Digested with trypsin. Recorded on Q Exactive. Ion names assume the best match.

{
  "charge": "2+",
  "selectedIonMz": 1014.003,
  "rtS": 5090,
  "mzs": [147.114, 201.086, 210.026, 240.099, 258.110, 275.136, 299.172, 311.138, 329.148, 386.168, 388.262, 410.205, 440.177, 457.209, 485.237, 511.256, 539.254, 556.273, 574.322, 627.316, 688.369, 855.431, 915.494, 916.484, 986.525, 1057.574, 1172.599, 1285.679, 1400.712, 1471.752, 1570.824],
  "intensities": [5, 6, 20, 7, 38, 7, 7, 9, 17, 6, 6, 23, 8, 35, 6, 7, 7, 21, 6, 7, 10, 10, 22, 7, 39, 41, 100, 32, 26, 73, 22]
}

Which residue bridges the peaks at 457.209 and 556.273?
The gap amounts to 99.064; the matching residue is valine (V) at residue mass 99.068.

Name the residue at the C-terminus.
Lysine, symbol K.

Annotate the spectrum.
147.114 is y1, 388.262 is y3, 574.322 is y5, 688.369 is y6, 915.494 is y9, 986.525 is y10, 1057.574 is y11, 1172.599 is y12, 1285.679 is y13, 1400.712 is y14, 1471.752 is y15, 1570.824 is y16, 258.110 is b3, 386.168 is b4, 457.209 is b5, 556.273 is b6, 627.316 is b7, 855.431 is b9, 240.099 is b3-H2O, 440.177 is b5-NH3, 539.254 is b6-NH3, 299.172 is int(QAV), 311.138 is int(AEQ-H2O), 329.148 is int(AEQ)

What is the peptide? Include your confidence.
GAEQAVADIN(deam)AAGGINGEQIK
P(correct): 99%

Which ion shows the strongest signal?
mz=1172.599; ion=y12; description=the last 12 residues (NAAGGINGEQIK), charge 1+